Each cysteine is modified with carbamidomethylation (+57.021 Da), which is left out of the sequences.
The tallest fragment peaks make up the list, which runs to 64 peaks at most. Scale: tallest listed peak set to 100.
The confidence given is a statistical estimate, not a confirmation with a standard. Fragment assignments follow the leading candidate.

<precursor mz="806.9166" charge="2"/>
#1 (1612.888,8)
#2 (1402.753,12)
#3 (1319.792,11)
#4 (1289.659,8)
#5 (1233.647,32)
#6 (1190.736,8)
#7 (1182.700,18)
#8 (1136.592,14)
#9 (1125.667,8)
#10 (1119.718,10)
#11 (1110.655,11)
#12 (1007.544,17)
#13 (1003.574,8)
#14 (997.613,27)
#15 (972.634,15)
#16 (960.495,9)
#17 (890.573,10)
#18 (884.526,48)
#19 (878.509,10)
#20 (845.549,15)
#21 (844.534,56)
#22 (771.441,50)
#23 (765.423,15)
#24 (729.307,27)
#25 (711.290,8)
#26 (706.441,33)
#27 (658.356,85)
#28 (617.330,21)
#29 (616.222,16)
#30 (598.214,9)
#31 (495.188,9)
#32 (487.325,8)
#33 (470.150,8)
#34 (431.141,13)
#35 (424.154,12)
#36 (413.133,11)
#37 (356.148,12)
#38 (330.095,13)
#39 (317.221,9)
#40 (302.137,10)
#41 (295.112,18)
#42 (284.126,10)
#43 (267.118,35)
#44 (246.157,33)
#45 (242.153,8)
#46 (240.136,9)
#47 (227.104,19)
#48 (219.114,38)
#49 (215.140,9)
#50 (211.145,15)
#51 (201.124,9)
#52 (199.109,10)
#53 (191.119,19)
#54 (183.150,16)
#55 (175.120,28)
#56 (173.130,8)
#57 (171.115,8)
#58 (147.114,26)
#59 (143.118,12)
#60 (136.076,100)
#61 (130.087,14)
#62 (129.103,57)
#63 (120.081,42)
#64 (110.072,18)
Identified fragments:
175.120  y1 +R
246.157  y2 +A
658.356  y6
771.441  y7 +L
884.526  y8 +L
997.613  y9 +L
1125.667  y10 +Q
1182.700  y11 +G
330.095  b3 +(ac)-DDG
431.141  b4 +T
616.222  b6 +GQ
729.307  b7 +L
413.133  b4-18
470.150  b5-18
598.214  b6-18
711.290  b7-18
Suggested sequence: (ac)-DDGTGQLLLPLSDAR, 75% / something else, 25%
Measured neutral mass: 1611.819 Da

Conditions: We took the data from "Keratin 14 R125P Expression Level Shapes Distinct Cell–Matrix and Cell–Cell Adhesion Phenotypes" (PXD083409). The specimen is from Homo sapiens. The study asks how the expression level of the dominant keratin 14 R125P mutation, which causes epidermolysis bullosa simplex, reshapes the adhesome and matrisome. Integrin adhesion complexes were isolated from isogenic human keratinocyte lines expressing defined ratios of wild-type and mutant K14 and quantified by label-free spectral-count proteomics. Digestion protease: trypsin. Analysis was carried out on Q Exactive HF.